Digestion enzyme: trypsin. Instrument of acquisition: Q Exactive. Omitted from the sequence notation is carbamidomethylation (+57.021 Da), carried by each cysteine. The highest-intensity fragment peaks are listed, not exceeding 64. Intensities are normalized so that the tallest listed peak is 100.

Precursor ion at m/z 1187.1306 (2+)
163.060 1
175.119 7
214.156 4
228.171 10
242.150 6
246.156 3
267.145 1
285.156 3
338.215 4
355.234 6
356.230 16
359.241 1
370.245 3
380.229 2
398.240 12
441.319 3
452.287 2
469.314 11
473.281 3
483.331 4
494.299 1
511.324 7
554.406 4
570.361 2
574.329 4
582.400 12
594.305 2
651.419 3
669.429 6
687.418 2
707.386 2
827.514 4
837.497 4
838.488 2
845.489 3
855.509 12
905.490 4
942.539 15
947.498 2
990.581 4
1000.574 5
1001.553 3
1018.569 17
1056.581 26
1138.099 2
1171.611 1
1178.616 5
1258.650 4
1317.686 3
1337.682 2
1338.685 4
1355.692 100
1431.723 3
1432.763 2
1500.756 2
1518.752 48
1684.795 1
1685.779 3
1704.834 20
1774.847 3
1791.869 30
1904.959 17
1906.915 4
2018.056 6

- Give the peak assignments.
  [(175.119, "y1 +R"), (246.156, "y2 +A"), (359.241, "y3 +L"), (473.281, "y4 +N"), (574.329, "y5 +T"), (687.418, "y6 +L"), (845.489, "y8 +GT"), (942.539, "y9 +P"), (1056.581, "y10 +N"), (1171.611, "y11 +D"), (1258.650, "y12 +S"), (1355.692, "y13 +P"), (1518.752, "y14 +Y"), (1704.834, "y15 +W"), (1791.869, "y16 +S"), (1904.959, "y17 +L"), (2018.056, "y18 +I"), (228.171, "b2 +VK"), (356.230, "b3 +Q"), (469.314, "b4 +I"), (582.400, "b5 +L"), (669.429, "b6 +S"), (855.509, "b7 +W"), (1018.569, "b8 +Y"), (1317.686, "b11 +PSD"), (1431.723, "b12 +N"), (1337.682, "y13-H2O"), (1338.685, "y13-NH3"), (1500.756, "y14-H2O"), (1774.847, "y16-NH3"), (338.215, "b3-H2O"), (452.287, "b4-NH3"), (651.419, "b6-H2O"), (837.497, "b7-H2O"), (838.488, "b7-NH3"), (1000.574, "b8-H2O"), (1001.553, "b8-NH3"), (441.319, "a4"), (554.406, "a5"), (827.514, "a7"), (990.581, "a8"), (1178.616, "precursor-NH3 2+"), (214.156, "internal QI-CO"), (242.150, "internal QI"), (355.234, "internal QIL"), (370.245, "internal KQI"), (483.331, "internal KQIL")]

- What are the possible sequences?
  {"VKQILSWYPSDNPGTLTNLAR": "confident"}

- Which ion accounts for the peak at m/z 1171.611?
  The peak at m/z 1171.611 is y11: the last 11 residues (DNPGTLTNLAR), charge 1+.

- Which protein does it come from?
  fructose-bisphosphate aldolase (MXAN_3743, Q1D5Z8), residues 24 to 44.

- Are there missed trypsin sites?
  No cut occurred after K2, so the count is 1.